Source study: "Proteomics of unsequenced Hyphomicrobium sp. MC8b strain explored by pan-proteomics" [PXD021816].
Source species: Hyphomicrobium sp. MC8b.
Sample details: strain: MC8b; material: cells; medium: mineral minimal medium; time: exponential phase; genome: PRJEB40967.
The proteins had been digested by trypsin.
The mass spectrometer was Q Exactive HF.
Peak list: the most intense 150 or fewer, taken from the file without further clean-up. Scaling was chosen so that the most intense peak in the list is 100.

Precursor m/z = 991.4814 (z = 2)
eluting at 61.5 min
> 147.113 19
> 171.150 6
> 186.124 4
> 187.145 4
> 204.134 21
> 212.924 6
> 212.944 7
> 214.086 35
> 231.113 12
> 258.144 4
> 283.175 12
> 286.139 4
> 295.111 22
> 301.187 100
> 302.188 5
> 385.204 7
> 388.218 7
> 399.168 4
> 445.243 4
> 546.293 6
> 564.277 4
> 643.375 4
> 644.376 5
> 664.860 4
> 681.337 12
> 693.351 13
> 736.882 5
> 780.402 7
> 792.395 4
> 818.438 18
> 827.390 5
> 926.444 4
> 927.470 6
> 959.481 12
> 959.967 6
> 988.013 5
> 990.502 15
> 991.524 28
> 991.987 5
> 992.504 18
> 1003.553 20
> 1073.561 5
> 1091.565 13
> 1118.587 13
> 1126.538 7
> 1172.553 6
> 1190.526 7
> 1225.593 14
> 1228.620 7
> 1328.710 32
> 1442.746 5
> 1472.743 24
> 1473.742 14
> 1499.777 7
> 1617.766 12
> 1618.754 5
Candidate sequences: {"FM[Oxidation]SQPFHVAEVFTGSPGK": 0.99}
Elemental formula: C91H132N22O26S; Calculated monoisotopic mass: 1980.9404 Da; Share of listed intensity explained: 55%; Bond coverage: 12 of 17; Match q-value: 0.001; Neutral mass: 1980.948 Da
Marked peaks: y1 147.113, y2 204.134, y3 301.187, y4 388.218, y5 445.243, y6 546.293, y7 693.351, y11 1091.565, y12 1228.620, y14 1472.743, y14(2+) 736.882, b2 295.111, b10 1190.526, y2-H2O 186.124, y3-H2O 283.175, y11-H2O 1073.561, y15-NH3(2+) 792.395, b2-CH4SO 231.113, b10-CH4SO 1126.538, b11-CH4SO 1225.593, b15-CH4SO 1617.766, precursor-CH4SO(2+) 959.481, internal PFHVAE 681.337, y3 13C 302.188, y14 13C 1473.742